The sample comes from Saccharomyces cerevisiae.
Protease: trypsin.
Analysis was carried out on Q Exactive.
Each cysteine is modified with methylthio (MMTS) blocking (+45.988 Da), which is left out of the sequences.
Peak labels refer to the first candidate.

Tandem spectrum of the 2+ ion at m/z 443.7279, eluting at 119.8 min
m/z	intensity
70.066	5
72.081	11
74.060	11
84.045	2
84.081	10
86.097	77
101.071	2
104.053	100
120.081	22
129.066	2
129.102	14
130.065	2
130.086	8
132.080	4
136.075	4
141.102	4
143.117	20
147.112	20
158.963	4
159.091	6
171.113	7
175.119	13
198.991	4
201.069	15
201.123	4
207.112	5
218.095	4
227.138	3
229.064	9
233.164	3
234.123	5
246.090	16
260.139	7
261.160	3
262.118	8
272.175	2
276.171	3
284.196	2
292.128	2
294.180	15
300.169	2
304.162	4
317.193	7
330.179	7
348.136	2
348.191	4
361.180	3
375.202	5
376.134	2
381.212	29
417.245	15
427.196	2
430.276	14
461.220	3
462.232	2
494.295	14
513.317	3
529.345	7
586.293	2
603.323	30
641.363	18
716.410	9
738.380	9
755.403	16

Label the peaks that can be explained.
y(1) +K (147.112), y(2) +F (294.180), y(3) +S (381.212), y(4) +L (494.295), y(5) +F (641.363), y(6) +N (755.403), b(2) +MN (246.090), y(1)-H2O (129.102), y(1)-NH3 (130.086), y(2)-H2O (276.171), y(6)-NH3 (738.380), b(2)-NH3 (229.064), b(3)-NH3 (376.134), a(2) (218.095), int. LS (201.123), int. FL-CO (233.164), int. NF-CO (234.123), int. FL (261.160), int. NF (262.118), int. FLS-H2O (330.179), int. FLS (348.191), int. NFL (375.202), int. NFLS (462.232), imm K-NH3 (84.081), imm L/I (86.097), imm M (104.053), imm F (120.081)

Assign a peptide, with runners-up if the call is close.
MNFLSFK
Probability correct: 99%
Likely co-fragmented peptide: GLIWLER/2 at m/z 443.76, with b(2) (171.113), y(1) (175.119), b(3) (284.196), y(2) (304.162), y(3) (417.245), y(4) (603.323), y(5) (716.410)